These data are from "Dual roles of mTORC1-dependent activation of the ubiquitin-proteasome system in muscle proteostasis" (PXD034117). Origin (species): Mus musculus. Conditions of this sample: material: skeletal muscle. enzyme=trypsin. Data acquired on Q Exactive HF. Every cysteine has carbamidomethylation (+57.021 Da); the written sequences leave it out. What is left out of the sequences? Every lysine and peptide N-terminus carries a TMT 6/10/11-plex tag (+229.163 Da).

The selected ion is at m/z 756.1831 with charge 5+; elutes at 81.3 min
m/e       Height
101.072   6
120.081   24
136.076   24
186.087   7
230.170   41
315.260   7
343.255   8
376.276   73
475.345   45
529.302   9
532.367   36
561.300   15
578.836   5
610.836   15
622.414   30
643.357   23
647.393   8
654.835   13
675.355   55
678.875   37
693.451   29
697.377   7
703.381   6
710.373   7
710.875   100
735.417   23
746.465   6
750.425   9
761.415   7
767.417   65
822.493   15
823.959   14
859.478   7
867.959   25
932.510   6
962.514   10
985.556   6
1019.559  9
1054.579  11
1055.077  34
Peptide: M[+15.9949]KEEEVEALLAGQEDSNGCINYEAFVK (90%)
Modifications: oxidation on M1
Theoretical neutral mass: 3775.8893 Da
Matched intensity: 65%
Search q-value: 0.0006
Protein: Myosin light chain 1/3, skeletal muscle isoform (Myl1, P05977)
Protein positions: 157-183
Protein's organism: Mus musculus
Measured neutral mass: 3775.879 Da
Assignments: 710.875 (b8++), 376.276 (y1), 767.417 (b9++), 675.355 (b7++), 475.345 (y2), 230.170 (cleaved tag), 622.414 (y3), 693.451 (y4), 136.076 (imm(Y)), 120.081 (imm(F)), 561.300 (b5++), 610.836 (b6++), 822.493 (y5), 823.959 (b10++), 859.478 (b11++), 186.087 (GQ internal), 985.556 (y6), 101.072 (imm(Q))